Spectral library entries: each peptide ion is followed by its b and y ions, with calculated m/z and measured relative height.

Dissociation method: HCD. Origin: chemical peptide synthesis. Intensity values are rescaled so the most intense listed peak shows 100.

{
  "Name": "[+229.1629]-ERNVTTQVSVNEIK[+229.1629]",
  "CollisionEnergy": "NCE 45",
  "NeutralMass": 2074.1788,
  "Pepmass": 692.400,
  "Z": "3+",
  "mz_array": [258.161, 315.182, 359.213, 364.716, 376.276, 415.240, 465.764, 489.360, 515.314, 529.793, 579.327, 618.402, 622.843, 629.357, 672.378, 728.425, 729.399, 732.445, 829.473, 831.514, 918.546, 930.521, 1017.614, 1058.579, 1157.648, 1244.680, 1343.748],
  "intensity_array": [12, 14, 11, 4, 100, 12, 17, 50, 9, 73, 16, 21, 14, 7, 3, 5, 6, 34, 7, 9, 14, 16, 3, 23, 3, 4, 1],
  "assignment": ["b(2)++", "b(3)++", "b(1)", "b(4)++", "y(1)", "b(5)++", "b(6)++", "y(2)", "b(2)", "b(7)++", "b(8)++", "y(3)", "b(9)++", "b(3)", "b(10)++", "b(4)", "b(11)++", "y(4)", "b(5)", "y(5)", "y(6)", "b(6)", "y(7)", "b(7)", "b(8)", "b(9)", "b(10)"]
}

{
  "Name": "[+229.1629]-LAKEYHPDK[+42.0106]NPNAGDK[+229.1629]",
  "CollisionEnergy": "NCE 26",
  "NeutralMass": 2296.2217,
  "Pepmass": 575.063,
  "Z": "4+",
  "mz_array": [246.155, 310.184, 376.276, 415.732, 486.279, 489.931, 491.303, 522.282, 548.324, 560.297, 583.976, 592.319, 619.361, 671.429, 677.372, 733.404, 734.393, 834.492, 839.941, 971.551],
  "intensity_array": [2, 3, 30, 18, 8, 8, 21, 3, 50, 4, 26, 5, 26, 3, 14, 5, 100, 2, 6, 5],
  "assignment": ["y(2)++", "y(4)++", "y(1)", "y(6)++", "b(6)++", "b(10)+++", "y(2)", "b(11)+++", "y(3)", "b(12)+++", "b(13)+++", "b(8)++", "y(4)", "b(4)", "b(9)++", "y(5)", "b(10)++", "b(5)", "b(12)++", "b(6)"]
}

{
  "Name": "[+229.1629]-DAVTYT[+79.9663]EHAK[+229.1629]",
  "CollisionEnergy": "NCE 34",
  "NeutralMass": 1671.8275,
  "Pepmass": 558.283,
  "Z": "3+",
  "mz_array": [292.690, 345.197, 357.211, 376.276, 416.234, 447.313, 515.303, 584.372, 616.350, 713.414, 779.414],
  "intensity_array": [56, 4, 6, 47, 11, 100, 30, 33, 34, 5, 8],
  "assignment": ["y(3)++", "b(1)", "y(4)++", "y(1)", "b(2)", "y(2)", "b(3)", "y(3)", "b(4)", "y(4)", "b(5)"]
}

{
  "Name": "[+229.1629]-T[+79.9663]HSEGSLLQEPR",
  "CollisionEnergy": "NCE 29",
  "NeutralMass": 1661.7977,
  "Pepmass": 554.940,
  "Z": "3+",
  "mz_array": [175.119, 265.140, 272.172, 274.625, 318.141, 321.682, 378.224, 382.663, 401.214, 411.173, 454.689, 511.231, 529.273, 548.243, 567.773, 631.803, 642.357, 696.324, 755.441, 764.318, 821.339, 842.473, 899.495, 908.371, 1028.537, 1115.569, 1134.539],
  "intensity_array": [8, 6, 74, 16, 20, 9, 3, 39, 24, 34, 55, 34, 100, 11, 17, 12, 99, 8, 26, 4, 5, 17, 53, 5, 16, 5, 3],
  "assignment": ["y(1)", "y(4)++", "y(2)", "b(2)++", "b(3)++", "y(5)++", "y(6)++", "b(4)++", "y(3)", "b(5)++", "b(6)++", "b(7)++", "y(4)", "b(2)", "b(8)++", "b(9)++", "y(5)", "b(10)++", "y(6)", "b(4)", "b(5)", "y(7)", "y(8)", "b(6)", "y(9)", "y(10)", "b(8)"]
}